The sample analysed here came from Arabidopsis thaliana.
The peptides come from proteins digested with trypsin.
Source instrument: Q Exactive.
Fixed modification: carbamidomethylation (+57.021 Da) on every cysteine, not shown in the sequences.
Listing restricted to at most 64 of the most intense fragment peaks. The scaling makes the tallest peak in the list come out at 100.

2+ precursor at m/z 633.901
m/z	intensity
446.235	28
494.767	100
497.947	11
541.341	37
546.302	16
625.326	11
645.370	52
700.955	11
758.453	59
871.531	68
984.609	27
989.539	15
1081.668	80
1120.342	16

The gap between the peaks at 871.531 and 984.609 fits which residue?
Gap 113.078: leucine or isoleucine (L/I), residue mass 113.084.

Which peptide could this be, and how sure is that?
GKPLLIVNVASR (secure)

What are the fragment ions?
y10+ = 1081.668; y8+ = 871.531; y7+ = 758.453; y6+ = 645.370; y10++ = 541.341; y9+ = 984.609; y5+ = 546.302

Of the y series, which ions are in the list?
y5, y6, y7, y8, y9 and y10.